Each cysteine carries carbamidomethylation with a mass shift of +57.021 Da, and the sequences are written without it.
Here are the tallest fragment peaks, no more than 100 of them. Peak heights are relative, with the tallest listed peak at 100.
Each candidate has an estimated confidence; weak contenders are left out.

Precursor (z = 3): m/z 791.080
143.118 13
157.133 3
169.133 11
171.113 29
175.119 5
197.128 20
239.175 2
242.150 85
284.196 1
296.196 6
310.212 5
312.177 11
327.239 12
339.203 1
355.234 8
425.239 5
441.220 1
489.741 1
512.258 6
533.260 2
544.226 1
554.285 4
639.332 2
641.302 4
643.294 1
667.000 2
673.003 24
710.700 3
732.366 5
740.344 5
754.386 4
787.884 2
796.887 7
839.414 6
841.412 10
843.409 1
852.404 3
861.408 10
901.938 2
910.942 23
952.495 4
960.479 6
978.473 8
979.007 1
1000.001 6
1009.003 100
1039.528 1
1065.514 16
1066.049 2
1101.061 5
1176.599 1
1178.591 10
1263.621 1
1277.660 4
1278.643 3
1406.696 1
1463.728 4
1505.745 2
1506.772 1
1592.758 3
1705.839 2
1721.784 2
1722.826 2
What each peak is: 143.118 [a2]; 169.133 [internal PV-CO]; 171.113 [b2]; 175.119 [y1]; 197.128 [internal PV]; 242.150 [b3]; 296.196 [internal PVV]; 310.212 [internal LPV]; 312.177 [y2]; 327.239 [a4]; 355.234 [b4]; 425.239 [internal PVVE]; 441.220 [y3]; 489.741 [y8^2]; 512.258 [y4]; 533.260 [y9^2]; 554.285 [internal PVVEE]; 639.332 [y11^2]; 641.302 [y5]; 710.700 [y19^3]; 732.366 [y13^2]; 754.386 [y6]; 787.884 [y14-H2O^2]; 796.887 [y14^2]; 841.412 [y7]; 852.404 [y15-H2O^2]; 861.408 [y15^2]; 901.938 [y16-H2O^2]; 910.942 [y16^2]; 960.479 [y17^2]; 978.473 [y8]; 1000.001 [y18-H2O^2]; 1009.003 [y18^2]; 1065.514 [y9]; 1101.061 [y20^2]; 1178.591 [y10]; 1277.660 [y11]; 1406.696 [y12]; 1463.728 [y13]; 1592.758 [y14]
Peptide call: GLALPVVEEGEVLSHSLEAEHR
Posterior probability: 0.99
Calculated mass: 2370.2179 Da | Matched intensity: 87% | Bond coverage: 20 of 21 | Source protein: Vasculin-like protein 1 (GPBP1L1, Q9HC44) | Residues: 369-390 | Protein's organism: Homo sapiens | Residues the ladder does not order: G1-L2

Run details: The origin of the sample is Homo sapiens. Peptides were fragmented with HCD.